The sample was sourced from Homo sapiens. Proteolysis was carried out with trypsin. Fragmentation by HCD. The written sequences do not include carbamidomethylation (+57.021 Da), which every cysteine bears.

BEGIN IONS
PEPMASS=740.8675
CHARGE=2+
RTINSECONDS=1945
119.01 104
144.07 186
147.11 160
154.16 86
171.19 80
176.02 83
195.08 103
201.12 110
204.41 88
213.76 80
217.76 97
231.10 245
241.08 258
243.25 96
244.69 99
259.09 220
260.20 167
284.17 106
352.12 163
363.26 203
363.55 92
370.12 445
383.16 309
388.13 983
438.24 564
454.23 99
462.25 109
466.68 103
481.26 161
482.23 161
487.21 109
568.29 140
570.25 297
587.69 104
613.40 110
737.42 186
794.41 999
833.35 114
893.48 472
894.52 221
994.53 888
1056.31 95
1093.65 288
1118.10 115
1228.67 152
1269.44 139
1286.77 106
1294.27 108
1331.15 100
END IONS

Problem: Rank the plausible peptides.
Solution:
  (+42.01)-ESEVTVGGLEPGHK, probability 99%

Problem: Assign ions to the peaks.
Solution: 144.07 a1 | 147.11 y1 | 201.12 int(VT) | 231.10 a2 | 241.08 b2-18 | 259.09 b2 | 284.17 y2 | 370.12 b3-18 | 388.13 b3 | 438.24 y4 | 487.21 b4 | 570.25 b5-18 | 794.41 y8 | 893.48 y9 | 994.53 y10